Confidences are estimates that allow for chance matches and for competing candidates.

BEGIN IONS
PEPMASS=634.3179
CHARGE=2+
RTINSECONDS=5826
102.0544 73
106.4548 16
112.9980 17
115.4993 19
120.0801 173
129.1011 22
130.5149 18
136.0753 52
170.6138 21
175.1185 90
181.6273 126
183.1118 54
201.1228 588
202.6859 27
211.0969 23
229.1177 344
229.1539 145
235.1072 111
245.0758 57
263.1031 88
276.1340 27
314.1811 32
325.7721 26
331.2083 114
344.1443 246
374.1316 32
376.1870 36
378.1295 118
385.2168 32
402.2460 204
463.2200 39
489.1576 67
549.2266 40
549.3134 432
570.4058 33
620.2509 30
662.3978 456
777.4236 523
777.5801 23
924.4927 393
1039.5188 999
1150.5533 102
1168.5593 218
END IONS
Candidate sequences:
  VEDFDLFAGVR (confidence 99%)
Modifications: none; Elemental formula: C58H86N14O18; Explained intensity: 87%; Bonds covered: 9 of 10; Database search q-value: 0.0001; Termini: one end was not made by the enzyme; Order taken from the database: G9-V10
Identified fragments: Imm-E at 102.0544, Imm-F at 120.0801, y1 at 175.1185, a2 at 201.1228, b2 at 229.1177, int. DF-CO at 235.1072, int. ED at 245.0758, int. DF at 263.1031, int. FAG at 276.1340, y3-NH3 at 314.1811, y3 at 331.2083, b3 at 344.1443, int. FDL at 376.1870, int. DFD at 378.1295, y4-NH3 at 385.2168, y4 at 402.2460, y5 at 549.3134, y6 at 662.3978, y7 at 777.4236, y8 at 924.4927, y9 at 1039.5188, y10-H2O at 1150.5533, y10 at 1168.5593

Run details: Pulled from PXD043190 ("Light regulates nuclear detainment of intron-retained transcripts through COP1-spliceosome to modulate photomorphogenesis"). The sample comes from Arabidopsis thaliana. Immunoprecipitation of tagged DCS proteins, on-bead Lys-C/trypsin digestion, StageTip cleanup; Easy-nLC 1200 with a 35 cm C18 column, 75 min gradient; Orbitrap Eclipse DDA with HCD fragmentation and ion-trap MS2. Sample conditions: genotype: DCS1 overexpression (YFP tag); treatment: immunoprecipitation bait DCS1 (YFP tag). Digestion was done with trypsin. For these spectra the fragmentation method was HCD.